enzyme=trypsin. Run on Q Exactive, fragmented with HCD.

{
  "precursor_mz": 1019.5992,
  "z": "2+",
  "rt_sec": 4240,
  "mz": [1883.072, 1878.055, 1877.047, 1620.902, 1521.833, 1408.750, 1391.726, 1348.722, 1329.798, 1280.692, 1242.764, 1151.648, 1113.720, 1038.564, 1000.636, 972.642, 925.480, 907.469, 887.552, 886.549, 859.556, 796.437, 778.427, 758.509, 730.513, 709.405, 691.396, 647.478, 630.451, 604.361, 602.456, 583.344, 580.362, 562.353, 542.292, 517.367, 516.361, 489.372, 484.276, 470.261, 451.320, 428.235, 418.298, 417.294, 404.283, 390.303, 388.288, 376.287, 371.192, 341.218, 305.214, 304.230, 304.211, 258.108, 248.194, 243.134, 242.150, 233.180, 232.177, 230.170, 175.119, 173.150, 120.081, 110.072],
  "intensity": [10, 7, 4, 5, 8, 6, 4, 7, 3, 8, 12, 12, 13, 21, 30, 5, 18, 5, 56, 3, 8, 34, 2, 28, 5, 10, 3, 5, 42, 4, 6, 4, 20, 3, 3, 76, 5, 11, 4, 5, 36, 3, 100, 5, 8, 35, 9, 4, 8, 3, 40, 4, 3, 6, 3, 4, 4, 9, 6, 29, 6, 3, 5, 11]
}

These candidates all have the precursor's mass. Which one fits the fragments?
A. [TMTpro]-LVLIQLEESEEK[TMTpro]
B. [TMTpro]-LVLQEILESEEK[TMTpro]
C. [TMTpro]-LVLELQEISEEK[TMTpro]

Pick B, [TMTpro]-LVLQEILESEEK[TMTpro]. b and y ions matched in the spectrum: 14 for A, 20 for B and 14 for C.

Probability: 99%
Fragment assignments:
451.320 y1
580.362 y2
709.405 y3
796.437 y4
925.480 y5
1038.564 y6
1151.648 y7
1280.692 y8
1408.750 y9
1521.833 y10
1620.902 y11
418.298 b1
517.367 b2
630.451 b3
758.509 b4
887.552 b5
1000.636 b6
1113.720 b7
1242.764 b8
1329.798 b9
562.353 y2-H2O
691.396 y3-H2O
778.427 y4-H2O
907.469 y5-H2O
1391.726 y9-NH3
390.303 a1
489.372 a2
602.456 a3
730.513 a4
859.556 a5
972.642 a6
242.150 LQ internal
243.134 EI internal
258.108 QE internal
341.218 VLQ internal
371.192 LQE internal
470.261 VLQE internal
484.276 LQEI internal
305.214 tag ion